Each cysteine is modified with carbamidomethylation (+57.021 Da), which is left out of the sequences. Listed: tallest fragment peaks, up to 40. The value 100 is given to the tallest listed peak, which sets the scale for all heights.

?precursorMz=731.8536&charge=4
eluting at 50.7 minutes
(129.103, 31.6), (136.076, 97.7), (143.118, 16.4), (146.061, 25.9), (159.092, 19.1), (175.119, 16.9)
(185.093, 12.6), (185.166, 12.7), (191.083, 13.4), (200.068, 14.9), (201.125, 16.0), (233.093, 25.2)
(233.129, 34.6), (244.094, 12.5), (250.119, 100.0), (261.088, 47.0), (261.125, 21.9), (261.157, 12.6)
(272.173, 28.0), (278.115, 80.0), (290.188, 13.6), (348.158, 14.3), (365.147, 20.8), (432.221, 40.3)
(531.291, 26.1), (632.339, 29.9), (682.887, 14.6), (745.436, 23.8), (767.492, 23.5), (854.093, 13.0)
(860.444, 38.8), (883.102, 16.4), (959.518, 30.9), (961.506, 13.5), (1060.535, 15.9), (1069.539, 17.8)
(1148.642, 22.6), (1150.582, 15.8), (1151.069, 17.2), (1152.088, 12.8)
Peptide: NYSPYYNTIDDLKDQIVDLTVGNNK and a sodium ion in place of a proton (+21.982 Da), position not fixed by the fragments
Estimated confidence: 40%
Measured neutral mass: 2923.385 Da
Peak identities:
m/z 261.16: y2
m/z 432.22: y4
m/z 531.29: y5
m/z 632.34: y6
m/z 860.44: y8
m/z 959.52: y9
m/z 961.51: y17 2+
m/z 1150.58: y20 2+
m/z 854.09: y22 3+
m/z 883.10: y23 3+
m/z 278.12: b2
m/z 365.15: b3
m/z 129.10: y1-H2O
m/z 1060.54: y19-NH3 2+
m/z 261.09: b2-NH3
m/z 250.12: a2
m/z 185.09: internal SP
m/z 201.13: internal TV
m/z 233.13: internal PY-CO
m/z 261.13: internal PY
m/z 348.16: internal YSP
m/z 136.08: immonium Y

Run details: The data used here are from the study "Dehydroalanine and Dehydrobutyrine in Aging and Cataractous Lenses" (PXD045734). The sample originates from Homo sapiens. Conditions of this sample: material: lens fiber cells; extract: urea-insoluble fraction. Enzyme used for proteolysis: trypsin. Peptides were fragmented with HCD and the spectra were recorded on Q Exactive.